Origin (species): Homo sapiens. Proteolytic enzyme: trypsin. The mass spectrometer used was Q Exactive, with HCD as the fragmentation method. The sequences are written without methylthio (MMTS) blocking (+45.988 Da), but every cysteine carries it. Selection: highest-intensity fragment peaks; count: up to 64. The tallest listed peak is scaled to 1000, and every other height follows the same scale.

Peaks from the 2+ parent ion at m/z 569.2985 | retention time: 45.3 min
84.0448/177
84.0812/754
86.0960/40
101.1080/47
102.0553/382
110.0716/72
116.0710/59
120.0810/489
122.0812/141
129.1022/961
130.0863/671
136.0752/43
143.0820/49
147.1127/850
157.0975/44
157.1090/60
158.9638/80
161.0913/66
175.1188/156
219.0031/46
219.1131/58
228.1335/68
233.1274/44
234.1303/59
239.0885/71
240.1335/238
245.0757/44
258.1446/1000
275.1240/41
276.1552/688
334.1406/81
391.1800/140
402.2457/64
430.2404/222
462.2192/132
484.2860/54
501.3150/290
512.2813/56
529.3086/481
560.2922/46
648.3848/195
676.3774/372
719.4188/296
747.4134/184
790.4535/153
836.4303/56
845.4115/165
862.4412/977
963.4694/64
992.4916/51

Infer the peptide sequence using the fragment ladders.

The precursor ion (m/z 569.2985, charge 2+) has a neutral mass of 1136.582 Da.

y ions: C-terminus first, starting mass water plus a proton (19.018):
y1 147.1127: +128.0949 = K
y2 276.1552: +129.0425 = E
y3 391.1800: +115.0248 = D
y4 462.2192: +71.0392 = A
Last y -> MH+ (whole peptide): 675.37 = a gap that this step does not resolve

Stepping through the b ions from the N-terminus, beginning from a proton (1.007):
b ion 430.2404: +429.2331 = a gap that this step does not resolve
b ion 529.3086: +99.0682 = V
b ion 676.3774: +147.0688 = F
b ion 747.4134: +71.0360 = A
b ion 862.4412: +115.0278 = D
Last b ion to MH+ minus water: 257.14 = a gap, perhaps E + K, or R + T

Reading, N- to C-terminus: [gap 429.2331]VFADEK (unresolved stretches are given as masses).

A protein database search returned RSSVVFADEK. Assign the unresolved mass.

Gap 429.2331 -> RSSV (429.234)
Peptide mass: 1136.583 Da (calculated).

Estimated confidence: secure, 99%
Annotated peaks:
y1 147.1127
y2 276.1552
y3 391.1800
y4 462.2192
b4 430.2404
b5 529.3086
b6 676.3774
b7 747.4134
b8 862.4412
y1-H2O 129.1022
y1-NH3 130.0863
y2-H2O 258.1446
y9-H2O 963.4694
b5-NH3 512.2813
b8-NH3 845.4115
a4 402.2457
a5 501.3150
a6 648.3848
a7 719.4188
prec-H2O²⁺ 560.2922
int FA 219.1131
int DE 245.0757
int FAD 334.1406
E-H2O immonium 84.0448
K-NH3 immonium 84.0812
K immonium 101.1080
E immonium 102.0553
F immonium 120.0810